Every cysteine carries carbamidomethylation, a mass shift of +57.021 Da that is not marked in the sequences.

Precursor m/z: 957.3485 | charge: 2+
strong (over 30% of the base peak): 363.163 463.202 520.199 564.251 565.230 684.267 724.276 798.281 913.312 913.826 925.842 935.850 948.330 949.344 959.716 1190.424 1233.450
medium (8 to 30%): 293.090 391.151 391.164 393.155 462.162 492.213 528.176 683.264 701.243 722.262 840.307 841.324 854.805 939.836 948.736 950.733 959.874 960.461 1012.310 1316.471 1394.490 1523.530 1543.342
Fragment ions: y3 +CQR at 463.202 | y4 +T at 564.251 | y5 +C at 724.276 | y10 at 1394.490 | y11 +E at 1523.530 | y13²⁺ +GV at 840.307 | y14²⁺ +M[Oxidation] at 913.826 | b4 at 391.164 | b5 +E at 520.199 | b6 +Y at 683.264 | b7 +D at 798.281 | b8 +D at 913.312 | b10 +NY at 1190.424 | a4 at 363.163
Shortlist:
#1 SM[Oxidation]GVEYDDNYCTCQR - 99%
Molecular formula: C75H112N22O31S3
Calculated monoisotopic mass: 1912.7026 Da
Precursor error: -10.5 ppm
Matched intensity: 47%
Bonds covered: 10 of 14
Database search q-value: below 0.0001
Stretches of unproven order: G3-V4, N9-Y10, C13-R15

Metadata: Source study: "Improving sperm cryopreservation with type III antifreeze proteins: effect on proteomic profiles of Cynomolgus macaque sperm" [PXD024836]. Washed sperm were sonicated in lysis buffer, and protein was quantified by BCA and digested with trypsin. Peptides were separated on a 25 cm C18 column with a nanoElute UHPLC and analysed label-free on a timsTOF Pro in PASEF mode. The sample: organism: Macaca fascicularis; material: sperm. Digestion: trypsin. The mass spectrometer used for acquisition was timsTOF Pro.